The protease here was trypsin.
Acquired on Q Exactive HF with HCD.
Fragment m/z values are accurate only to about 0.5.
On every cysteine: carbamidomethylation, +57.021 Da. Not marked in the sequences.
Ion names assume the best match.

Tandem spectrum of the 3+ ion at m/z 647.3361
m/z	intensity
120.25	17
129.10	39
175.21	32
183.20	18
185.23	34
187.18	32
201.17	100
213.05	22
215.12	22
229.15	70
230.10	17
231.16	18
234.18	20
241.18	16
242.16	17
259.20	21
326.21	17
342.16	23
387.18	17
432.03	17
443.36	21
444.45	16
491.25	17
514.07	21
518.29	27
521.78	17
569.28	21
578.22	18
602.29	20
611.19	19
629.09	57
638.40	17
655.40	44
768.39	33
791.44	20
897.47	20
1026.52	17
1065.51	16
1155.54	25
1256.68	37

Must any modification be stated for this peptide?
No modifications to list.

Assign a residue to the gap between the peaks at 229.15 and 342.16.
A residue mass of 113.08, that of leucine or isoleucine (L/I), matches the observed gap of 113.01.

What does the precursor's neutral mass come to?
It is 1938.986 Da, since (m/z − 1.00728) × 3 gives that value.

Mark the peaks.
- y1, 175.21
- a2, 201.17
- b2, 229.15
- b3, 342.16
- y12^3, 491.25
- y8^2, 514.07
- y4, 518.29
- y9-H2O^2, 569.28
- y10^2, 629.09
- y5-NH3, 638.40
- y5, 655.40
- y6, 768.39
- y7, 897.47
- y8, 1026.52
- y9, 1155.54
- y10, 1256.68

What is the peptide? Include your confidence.
DLLQTLTEEELHTLER
Chance of being right: 99%

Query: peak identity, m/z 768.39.
The peak at m/z 768.39 comes from y6, that is, the last 6 residues (LHTLER), charge 1+.